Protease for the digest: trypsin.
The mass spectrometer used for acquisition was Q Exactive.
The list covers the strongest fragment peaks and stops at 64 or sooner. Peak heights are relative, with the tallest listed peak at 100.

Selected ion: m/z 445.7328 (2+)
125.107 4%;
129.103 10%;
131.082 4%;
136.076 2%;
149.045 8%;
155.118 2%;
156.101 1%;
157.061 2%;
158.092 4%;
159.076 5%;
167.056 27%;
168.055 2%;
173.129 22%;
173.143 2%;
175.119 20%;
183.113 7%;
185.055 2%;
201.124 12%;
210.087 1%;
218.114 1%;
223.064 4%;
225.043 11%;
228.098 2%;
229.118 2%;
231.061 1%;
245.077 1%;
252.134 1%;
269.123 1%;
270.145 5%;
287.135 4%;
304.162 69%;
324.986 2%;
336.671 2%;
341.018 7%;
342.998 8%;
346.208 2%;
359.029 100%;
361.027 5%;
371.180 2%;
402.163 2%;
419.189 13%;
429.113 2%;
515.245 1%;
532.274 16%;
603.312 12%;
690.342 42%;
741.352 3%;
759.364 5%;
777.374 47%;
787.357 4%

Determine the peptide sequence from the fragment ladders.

The 2+ precursor at m/z 445.7328 corresponds to a neutral mass of 889.451 Da.

From a start of water plus a proton (19.018), the y ions read from the C-terminal end:
y1 175.119: +156.101 = R
y2 304.162: +129.043 = E
y3 419.189: +115.027 = D
y4 532.274: +113.085 = L/I
y5 603.312: +71.038 = A
y6 690.342: +87.030 = S
y7 777.374: +87.032 = S
From the last y ion to the intact peptide (MH+): 113.08 = L/I

Result: LSSALDER, 889.451 Da (calculated). Note that the steps do not separate L from I.

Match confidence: 0.99
Ion assignments:
mz,ion
131.082,internal-SA-CO
158.092,y1-NH3
159.076,internal-SA
173.129,a2
175.119,y1
183.113,b2-H2O
201.124,b2
229.118,internal-LD
245.077,internal-DE
270.145,b3-H2O
287.135,y2-NH3
304.162,y2
336.671,y6-H2O^2
402.163,y3-NH3
419.189,y3
515.245,y4-NH3
532.274,y4
603.312,y5
690.342,y6
759.364,y7-H2O
777.374,y7